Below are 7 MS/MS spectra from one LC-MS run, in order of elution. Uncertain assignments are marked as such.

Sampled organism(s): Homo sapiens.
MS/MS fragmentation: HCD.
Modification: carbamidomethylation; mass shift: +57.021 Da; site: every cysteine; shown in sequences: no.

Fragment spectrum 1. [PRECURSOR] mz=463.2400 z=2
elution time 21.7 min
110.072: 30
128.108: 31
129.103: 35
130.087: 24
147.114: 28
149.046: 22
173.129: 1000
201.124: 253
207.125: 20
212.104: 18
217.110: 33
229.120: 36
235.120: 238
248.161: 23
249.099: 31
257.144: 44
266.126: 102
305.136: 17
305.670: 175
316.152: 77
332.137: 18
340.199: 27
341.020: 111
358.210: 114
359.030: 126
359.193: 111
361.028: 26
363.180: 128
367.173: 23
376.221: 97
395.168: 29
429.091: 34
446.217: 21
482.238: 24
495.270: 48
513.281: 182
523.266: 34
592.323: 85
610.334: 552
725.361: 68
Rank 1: SLDPHQTK
Estimated confidence: fairly confident
Fragment annotation: 110.072 = Imm-H | 129.103 = y1-H2O+ | 130.087 = y1-NH3+ | 147.114 = y1+ | 173.129 = a2+ | 201.124 = b2+ | 207.125 = int PH-CO | 229.120 = int LD | 235.120 = int PH | 248.161 = y2+ | 257.144 = y4++ | 266.126 = int HQ | 305.670 = y5++ | 316.152 = b3+ | 358.210 = y3-H2O+ | 359.193 = y3-NH3+ | 363.180 = int PHQ | 367.173 = int HQT | 376.221 = y3+ | 495.270 = y4-H2O+ | 513.281 = y4+ | 592.323 = y5-H2O+ | 610.334 = y5+ | 725.361 = y6+

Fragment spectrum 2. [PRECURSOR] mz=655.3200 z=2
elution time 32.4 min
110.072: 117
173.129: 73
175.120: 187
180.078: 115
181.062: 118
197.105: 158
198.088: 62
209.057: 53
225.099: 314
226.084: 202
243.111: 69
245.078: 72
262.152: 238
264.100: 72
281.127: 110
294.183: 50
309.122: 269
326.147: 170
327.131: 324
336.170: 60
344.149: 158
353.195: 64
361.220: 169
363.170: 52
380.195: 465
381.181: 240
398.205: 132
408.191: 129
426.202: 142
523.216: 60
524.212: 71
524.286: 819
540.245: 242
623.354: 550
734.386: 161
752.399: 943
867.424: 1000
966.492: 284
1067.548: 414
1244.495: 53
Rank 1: QNTVDEVYVSR
Estimated confidence: fairly confident
Fragment annotation: 175.120 = y1+ | 225.099 = b2-H2O+ | 226.084 = b2-NH3+ | 243.111 = b2+ | 245.078 = int DE | 262.152 = y2+ | 326.147 = b3-H2O+ | 327.131 = b3-NH3+ | 344.149 = int VDE | 361.220 = y3+ | 426.202 = b4-NH3+ | 524.286 = y4+ | 540.245 = b5-H2O+ | 623.354 = y5+ | 734.386 = y6-H2O+ | 752.399 = y6+ | 867.424 = y7+ | 966.492 = y8+ | 1067.548 = y9+

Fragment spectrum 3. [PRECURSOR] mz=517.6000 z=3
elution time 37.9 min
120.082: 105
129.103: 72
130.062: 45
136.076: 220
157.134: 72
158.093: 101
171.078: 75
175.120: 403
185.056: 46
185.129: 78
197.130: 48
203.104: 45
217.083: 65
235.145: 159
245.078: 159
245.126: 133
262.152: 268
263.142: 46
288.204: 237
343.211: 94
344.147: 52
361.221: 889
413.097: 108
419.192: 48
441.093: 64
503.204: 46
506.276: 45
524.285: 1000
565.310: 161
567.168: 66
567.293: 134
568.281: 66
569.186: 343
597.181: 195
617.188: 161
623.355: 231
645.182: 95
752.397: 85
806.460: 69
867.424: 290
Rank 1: LAGQNTVDEVYVSR
Estimated confidence: confident
Fragment annotation: 136.076 = Imm-Y | 157.134 = a2+ | 158.093 = y1-NH3+ | 175.120 = y1+ | 185.129 = b2+ | 217.083 = int DE-CO | 235.145 = int VY-CO | 245.078 = int DE | 245.126 = y2-NH3+ | 262.152 = y2+ | 263.142 = int VY | 343.211 = y3-H2O+ | 344.147 = int VDE | 361.221 = y3+ | 506.276 = y4-H2O+ | 524.285 = y4+ | 567.293 = b6-H2O+ | 623.355 = y5+ | 752.397 = y6+ | 867.424 = y7+

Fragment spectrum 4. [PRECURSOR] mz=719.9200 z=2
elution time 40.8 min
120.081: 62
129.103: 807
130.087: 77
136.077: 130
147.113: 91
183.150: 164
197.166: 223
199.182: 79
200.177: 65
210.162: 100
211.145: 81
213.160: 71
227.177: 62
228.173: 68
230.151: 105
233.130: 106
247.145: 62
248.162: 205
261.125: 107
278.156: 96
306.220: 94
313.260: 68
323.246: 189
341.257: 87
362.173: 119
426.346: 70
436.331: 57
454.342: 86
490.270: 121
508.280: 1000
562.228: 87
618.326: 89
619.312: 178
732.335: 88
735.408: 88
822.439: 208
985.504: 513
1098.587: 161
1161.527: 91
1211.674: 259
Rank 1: KVLIYSVQPYTK
Estimated confidence: confident
Fragment annotation: 129.103 = y1-H2O+ | 130.087 = y1-NH3+ | 136.077 = Imm-Y | 147.113 = y1+ | 199.182 = int LI-CO | 200.177 = a2+ | 210.162 = b2-H2O+ | 211.145 = b2-NH3+ | 213.160 = int VL | 227.177 = int LI | 228.173 = b2+ | 230.151 = y2-H2O+ | 233.130 = int PY-CO | 248.162 = y2+ | 261.125 = int PY | 313.260 = a3+ | 323.246 = b3-H2O+ | 341.257 = b3+ | 362.173 = int PYT | 426.346 = a4+ | 436.331 = b4-H2O+ | 454.342 = b4+ | 490.270 = y4-H2O+ | 508.280 = y4+ | 618.326 = y5-H2O+ | 619.312 = y5-NH3+ | 735.408 = y6+ | 822.439 = y7+ | 985.504 = y8+ | 1098.587 = y9+ | 1211.674 = y10+

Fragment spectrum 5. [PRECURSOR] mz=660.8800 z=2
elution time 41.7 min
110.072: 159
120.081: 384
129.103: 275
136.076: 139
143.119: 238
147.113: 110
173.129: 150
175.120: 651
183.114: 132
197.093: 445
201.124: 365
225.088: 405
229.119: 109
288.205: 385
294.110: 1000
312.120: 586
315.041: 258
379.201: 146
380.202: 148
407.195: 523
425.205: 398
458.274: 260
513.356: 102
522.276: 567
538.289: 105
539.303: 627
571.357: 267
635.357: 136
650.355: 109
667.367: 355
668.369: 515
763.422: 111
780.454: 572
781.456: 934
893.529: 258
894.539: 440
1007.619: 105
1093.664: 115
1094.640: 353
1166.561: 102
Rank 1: (+42.01)-LASILLQDHIR
Estimated confidence: tentative
Lower-ranked matches: ISSTRGFPSVLR picked at isotope +1 (doubtful)
Different peptides fit this precursor.
Fragment annotation for the leading candidate: 110.072 = Imm-H | 175.120 = y1+ | 288.205 = y2+ | 522.276 = y4-H2O+ | 539.303 = y9-NH3++ | 763.422 = y6-H2O+ | 1007.619 = y8+ | 1094.640 = y9+

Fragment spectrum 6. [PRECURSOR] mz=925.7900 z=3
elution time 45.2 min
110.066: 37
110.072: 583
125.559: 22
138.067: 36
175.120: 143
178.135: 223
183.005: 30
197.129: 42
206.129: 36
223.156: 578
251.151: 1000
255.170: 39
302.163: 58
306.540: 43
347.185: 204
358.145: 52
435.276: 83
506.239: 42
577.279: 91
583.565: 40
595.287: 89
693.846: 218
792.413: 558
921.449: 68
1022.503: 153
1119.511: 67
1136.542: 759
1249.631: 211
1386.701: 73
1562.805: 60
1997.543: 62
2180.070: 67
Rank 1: PVPEPDLPCDLRHLNTEPMEIFR
Estimated confidence: fairly confident
Fragment annotation: 110.072 = Imm-H | 175.120 = y1+ | 197.129 = b2+ | 223.156 = int HL-CO | 251.151 = int HL | 358.145 = int EPM | 435.276 = y3+ | 693.846 = y11++ | 792.413 = y6+ | 921.449 = y7+ | 1022.503 = y8+ | 1119.511 = y9-NH3+ | 1136.542 = y9+ | 1249.631 = y10+ | 1386.701 = y11+

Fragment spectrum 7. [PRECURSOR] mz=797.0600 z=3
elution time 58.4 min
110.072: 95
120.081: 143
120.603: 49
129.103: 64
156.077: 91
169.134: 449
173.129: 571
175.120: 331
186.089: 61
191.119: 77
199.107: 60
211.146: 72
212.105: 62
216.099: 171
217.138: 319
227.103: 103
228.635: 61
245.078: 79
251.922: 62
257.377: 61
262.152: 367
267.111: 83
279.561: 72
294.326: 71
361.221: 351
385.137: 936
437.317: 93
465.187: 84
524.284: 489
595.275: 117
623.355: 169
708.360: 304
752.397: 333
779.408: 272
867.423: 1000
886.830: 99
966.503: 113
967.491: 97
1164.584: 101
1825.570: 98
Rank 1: IMPN(+0.98)GDPLLAGQNTVDEVYVSR
Estimated confidence: tentative
Lower-ranked matches: IMPNGDPLLAGQ(+0.98)NTVDEVYVSR (doubtful); IMPNGDPLLAGQN(+0.98)TVDEVYVSR (doubtful)
These differ only in where the modification sits.
Fragment annotation for the leading candidate: 175.120 = y1+ | 186.089 = int GQ | 211.146 = int PL | 216.099 = int NT | 217.138 = a2+ | 245.078 = int DE | 262.152 = y2+ | 361.221 = y3+ | 385.137 = int PN(+0.98)GD | 524.284 = y4+ | 595.275 = int PN(+0.98)GDPL | 623.355 = y5+ | 752.397 = y6+ | 867.423 = y7+ | 966.503 = y8+